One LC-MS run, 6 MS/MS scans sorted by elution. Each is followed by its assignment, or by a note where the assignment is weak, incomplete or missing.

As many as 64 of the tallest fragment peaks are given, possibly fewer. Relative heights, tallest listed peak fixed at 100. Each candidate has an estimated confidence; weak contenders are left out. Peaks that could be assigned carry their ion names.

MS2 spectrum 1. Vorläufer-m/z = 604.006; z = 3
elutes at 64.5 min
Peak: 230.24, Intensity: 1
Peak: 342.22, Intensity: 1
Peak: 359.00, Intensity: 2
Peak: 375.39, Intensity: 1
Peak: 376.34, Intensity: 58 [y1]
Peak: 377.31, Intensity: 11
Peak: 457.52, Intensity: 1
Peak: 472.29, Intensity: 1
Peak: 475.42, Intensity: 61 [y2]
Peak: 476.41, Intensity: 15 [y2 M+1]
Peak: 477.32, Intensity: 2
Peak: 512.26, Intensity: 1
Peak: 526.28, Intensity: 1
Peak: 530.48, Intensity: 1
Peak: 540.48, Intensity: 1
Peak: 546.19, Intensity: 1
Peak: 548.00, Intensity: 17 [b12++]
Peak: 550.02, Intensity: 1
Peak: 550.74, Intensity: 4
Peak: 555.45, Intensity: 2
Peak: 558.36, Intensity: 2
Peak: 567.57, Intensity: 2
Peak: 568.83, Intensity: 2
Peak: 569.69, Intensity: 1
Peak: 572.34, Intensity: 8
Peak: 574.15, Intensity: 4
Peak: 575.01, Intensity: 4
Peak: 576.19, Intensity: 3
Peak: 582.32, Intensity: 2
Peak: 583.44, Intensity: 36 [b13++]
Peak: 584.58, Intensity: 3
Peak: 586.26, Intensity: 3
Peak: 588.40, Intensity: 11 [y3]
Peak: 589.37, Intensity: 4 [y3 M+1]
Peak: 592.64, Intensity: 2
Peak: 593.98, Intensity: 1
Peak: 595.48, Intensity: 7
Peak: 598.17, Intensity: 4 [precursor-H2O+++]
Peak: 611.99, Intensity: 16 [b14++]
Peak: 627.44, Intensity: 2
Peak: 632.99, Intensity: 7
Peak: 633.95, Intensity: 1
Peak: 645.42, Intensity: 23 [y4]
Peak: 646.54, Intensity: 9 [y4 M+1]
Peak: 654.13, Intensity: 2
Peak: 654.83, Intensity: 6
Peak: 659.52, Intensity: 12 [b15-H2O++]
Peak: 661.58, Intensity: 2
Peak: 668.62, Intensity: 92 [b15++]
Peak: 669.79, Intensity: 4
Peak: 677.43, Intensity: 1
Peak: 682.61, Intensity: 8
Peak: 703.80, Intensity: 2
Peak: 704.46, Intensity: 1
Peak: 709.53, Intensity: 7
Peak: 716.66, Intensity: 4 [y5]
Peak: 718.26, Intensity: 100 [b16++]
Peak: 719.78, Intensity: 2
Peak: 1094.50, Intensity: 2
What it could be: {"TNIGHTEAAAGAAGLVK(+229.16)": "99%"}
Modified residues: a TMT 6/10/11-plex tag on K17 | Intensity explained: 79% | Cleavages seen: 5 of 16

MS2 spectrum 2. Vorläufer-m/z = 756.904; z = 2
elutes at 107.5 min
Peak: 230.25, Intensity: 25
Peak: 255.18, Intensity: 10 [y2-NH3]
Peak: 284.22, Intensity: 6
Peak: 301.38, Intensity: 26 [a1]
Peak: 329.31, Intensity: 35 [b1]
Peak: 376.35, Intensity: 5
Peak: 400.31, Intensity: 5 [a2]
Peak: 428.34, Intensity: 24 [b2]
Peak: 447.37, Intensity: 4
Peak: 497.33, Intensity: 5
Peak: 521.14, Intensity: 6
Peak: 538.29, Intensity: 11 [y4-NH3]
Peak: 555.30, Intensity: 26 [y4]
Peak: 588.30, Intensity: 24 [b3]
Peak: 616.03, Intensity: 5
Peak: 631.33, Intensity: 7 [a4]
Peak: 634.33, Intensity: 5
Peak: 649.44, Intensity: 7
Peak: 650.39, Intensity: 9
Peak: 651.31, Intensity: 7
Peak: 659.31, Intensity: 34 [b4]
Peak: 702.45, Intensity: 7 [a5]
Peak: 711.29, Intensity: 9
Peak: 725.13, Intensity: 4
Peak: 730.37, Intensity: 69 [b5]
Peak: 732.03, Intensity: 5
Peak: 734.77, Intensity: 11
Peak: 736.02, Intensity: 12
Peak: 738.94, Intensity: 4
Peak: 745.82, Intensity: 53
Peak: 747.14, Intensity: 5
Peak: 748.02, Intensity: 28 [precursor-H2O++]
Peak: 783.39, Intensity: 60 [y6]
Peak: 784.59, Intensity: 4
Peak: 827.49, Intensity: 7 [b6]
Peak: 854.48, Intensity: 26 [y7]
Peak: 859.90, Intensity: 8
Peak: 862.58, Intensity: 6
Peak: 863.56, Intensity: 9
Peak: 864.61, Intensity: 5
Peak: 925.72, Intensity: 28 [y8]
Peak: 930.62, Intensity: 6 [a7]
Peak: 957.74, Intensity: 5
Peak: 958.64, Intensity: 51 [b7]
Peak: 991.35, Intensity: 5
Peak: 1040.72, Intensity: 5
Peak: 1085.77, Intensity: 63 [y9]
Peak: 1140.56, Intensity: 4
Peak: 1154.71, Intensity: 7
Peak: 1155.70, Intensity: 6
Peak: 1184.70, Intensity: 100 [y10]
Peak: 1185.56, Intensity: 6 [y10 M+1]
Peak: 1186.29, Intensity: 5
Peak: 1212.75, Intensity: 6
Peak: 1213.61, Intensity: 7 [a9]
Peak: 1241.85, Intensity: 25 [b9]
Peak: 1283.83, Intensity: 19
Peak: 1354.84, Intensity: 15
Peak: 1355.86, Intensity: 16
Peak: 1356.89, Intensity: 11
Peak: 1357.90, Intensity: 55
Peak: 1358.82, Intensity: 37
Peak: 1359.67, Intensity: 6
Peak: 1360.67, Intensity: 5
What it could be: {"(+229.16)-VVC(+57.02)AAPMPWPR": "99%"}
Modified residues: a TMT 6/10/11-plex tag on the N-terminus and carbamidomethylation on C3 | Intensity explained: 62% | Cleavages seen: 8 of 10 | Specificity: one end was not made by the enzyme

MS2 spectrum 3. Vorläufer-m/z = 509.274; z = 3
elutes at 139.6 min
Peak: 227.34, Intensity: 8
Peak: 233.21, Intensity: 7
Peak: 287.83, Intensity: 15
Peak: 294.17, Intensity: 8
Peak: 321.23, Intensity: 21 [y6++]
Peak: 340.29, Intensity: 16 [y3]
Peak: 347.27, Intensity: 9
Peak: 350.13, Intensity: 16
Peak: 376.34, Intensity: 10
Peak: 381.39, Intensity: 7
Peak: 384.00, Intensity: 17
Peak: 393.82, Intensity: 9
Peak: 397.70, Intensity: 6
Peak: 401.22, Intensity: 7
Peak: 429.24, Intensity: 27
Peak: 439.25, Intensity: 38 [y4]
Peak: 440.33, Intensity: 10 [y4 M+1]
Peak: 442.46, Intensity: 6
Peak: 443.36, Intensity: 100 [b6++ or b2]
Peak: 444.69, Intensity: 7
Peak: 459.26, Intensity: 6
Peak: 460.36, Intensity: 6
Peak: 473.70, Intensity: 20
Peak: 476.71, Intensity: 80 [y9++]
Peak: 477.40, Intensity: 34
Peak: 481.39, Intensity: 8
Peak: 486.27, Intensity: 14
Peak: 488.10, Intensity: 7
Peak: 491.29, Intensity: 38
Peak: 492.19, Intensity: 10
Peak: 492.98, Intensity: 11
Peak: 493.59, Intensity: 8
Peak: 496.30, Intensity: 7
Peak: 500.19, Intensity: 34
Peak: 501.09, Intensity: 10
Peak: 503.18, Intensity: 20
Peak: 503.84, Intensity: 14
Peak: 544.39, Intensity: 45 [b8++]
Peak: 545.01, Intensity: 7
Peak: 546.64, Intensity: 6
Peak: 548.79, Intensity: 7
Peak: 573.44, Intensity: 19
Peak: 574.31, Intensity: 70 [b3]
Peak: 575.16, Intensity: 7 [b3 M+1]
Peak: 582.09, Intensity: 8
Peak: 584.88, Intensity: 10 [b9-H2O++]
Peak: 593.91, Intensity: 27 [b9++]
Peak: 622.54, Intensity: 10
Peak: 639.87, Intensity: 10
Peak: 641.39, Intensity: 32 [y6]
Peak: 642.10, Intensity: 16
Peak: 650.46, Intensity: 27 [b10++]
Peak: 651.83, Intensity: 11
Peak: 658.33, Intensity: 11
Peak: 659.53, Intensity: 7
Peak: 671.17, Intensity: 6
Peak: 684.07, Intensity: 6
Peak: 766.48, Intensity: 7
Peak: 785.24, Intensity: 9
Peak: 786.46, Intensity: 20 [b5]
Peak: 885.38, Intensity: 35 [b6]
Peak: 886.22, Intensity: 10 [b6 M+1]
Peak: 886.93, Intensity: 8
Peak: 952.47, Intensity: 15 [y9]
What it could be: {"(+229.16)-NVMPDVMAVLAH": "99%"}
Modified residues: a TMT 6/10/11-plex tag on the N-terminus | Intensity explained: 50% | Cleavages seen: 6 of 11 | Specificity: one end was not made by the enzyme

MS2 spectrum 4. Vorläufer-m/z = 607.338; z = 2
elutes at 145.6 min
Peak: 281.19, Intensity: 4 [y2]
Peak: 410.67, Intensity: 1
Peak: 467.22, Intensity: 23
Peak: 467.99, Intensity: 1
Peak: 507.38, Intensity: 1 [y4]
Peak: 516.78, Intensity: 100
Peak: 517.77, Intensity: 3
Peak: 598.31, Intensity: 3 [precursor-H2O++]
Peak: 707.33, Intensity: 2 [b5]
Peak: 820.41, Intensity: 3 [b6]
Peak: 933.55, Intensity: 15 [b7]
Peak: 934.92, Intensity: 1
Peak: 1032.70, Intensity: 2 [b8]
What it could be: {"(+229.16)-SGEGFLLVY": "90%"}
Modified residues: a TMT 6/10/11-plex tag on the N-terminus | Intensity explained: 19% | Cleavages seen: 4 of 8 | Specificity: one end was not made by the enzyme

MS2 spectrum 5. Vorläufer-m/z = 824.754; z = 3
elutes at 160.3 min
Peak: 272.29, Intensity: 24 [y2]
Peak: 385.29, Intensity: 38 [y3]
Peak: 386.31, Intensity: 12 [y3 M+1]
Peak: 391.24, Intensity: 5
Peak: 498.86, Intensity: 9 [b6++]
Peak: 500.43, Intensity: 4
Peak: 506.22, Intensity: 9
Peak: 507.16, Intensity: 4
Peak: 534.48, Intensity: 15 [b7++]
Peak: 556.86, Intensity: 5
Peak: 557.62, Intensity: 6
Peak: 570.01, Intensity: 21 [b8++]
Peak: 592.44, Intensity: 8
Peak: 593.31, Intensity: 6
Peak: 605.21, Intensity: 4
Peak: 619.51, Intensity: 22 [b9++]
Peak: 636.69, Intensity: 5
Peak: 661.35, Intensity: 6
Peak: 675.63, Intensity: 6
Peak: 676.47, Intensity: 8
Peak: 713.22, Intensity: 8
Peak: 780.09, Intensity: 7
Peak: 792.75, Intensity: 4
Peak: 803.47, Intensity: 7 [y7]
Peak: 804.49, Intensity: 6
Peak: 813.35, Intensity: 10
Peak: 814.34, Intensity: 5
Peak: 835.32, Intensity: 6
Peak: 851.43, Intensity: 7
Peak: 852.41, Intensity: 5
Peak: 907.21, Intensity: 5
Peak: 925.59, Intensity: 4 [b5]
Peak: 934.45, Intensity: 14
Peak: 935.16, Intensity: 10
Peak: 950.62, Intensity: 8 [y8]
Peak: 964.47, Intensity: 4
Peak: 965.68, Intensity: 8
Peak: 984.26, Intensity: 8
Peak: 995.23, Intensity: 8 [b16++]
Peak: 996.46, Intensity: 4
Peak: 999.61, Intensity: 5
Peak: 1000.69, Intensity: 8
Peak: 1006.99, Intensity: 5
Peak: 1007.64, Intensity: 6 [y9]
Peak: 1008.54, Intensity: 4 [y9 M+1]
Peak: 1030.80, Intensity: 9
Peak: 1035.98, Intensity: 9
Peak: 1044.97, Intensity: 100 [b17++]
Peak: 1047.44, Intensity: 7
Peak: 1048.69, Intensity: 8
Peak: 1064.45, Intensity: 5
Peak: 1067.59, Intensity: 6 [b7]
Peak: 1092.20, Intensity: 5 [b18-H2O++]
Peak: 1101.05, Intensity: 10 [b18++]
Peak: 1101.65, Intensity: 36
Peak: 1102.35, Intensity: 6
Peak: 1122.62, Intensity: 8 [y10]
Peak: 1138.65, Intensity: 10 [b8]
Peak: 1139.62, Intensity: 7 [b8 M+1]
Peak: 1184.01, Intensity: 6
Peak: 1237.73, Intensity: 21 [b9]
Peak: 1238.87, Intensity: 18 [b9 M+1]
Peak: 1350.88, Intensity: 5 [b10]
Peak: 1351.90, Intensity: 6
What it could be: {"(+229.16)-YQQEFAAAVLDGFM(+15.99)N(+0.98)GVLPR": "90%"}
Modified residues: a TMT 6/10/11-plex tag on the N-terminus, oxidation on M14 and deamidation on N15 | Intensity explained: 55% | Cleavages seen: 12 of 19

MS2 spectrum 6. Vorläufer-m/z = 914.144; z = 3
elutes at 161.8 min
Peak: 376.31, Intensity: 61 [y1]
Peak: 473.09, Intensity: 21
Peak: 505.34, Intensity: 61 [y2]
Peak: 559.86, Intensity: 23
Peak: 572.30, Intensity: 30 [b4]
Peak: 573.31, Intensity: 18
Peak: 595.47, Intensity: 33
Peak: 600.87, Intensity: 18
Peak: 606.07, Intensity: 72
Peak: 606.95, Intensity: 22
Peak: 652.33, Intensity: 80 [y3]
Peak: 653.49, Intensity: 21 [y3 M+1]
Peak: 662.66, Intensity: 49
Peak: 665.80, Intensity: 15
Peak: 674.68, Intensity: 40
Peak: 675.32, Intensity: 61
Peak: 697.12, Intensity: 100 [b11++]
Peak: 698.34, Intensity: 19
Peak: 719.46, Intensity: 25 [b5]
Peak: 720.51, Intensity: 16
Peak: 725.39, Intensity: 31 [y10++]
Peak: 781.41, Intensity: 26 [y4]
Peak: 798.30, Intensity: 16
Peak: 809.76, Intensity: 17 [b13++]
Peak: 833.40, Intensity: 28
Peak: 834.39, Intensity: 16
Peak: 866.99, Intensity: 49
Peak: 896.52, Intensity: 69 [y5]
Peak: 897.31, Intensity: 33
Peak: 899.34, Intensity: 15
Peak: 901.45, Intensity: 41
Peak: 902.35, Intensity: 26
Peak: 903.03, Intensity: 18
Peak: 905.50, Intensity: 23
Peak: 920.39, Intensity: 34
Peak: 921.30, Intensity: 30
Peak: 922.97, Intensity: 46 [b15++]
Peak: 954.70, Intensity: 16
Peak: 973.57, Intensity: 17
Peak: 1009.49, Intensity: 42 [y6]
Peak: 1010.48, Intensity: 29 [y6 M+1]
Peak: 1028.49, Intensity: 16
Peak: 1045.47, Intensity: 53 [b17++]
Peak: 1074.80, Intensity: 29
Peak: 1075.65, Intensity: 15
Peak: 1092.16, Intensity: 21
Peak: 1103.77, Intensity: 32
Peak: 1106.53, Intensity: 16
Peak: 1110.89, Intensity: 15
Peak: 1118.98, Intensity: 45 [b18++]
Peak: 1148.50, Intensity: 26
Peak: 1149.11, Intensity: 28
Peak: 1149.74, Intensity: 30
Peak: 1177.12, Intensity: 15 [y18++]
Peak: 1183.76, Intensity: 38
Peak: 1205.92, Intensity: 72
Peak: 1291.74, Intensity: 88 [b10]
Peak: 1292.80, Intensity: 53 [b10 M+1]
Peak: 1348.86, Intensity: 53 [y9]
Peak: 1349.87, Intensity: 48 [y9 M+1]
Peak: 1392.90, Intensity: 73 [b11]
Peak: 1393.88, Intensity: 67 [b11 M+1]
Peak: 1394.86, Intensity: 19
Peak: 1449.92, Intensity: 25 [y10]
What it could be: {"(+229.16)-GTLAFN(+0.98)SPC(+57.02)ITPELLDEFEK(+229.16)": "75%"}

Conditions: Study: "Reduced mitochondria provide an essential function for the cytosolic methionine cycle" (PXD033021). The sample derives from Paratrimastix pyriformis. Sample details: material: cells; tmt channels: differential centrifugation subcellular fractions (LOPIT). Protein cleavage by trypsin. Mass spectrometer: Orbitrap Fusion. Fragmentation method: CID. Fragment tolerance: 0.5 m/z.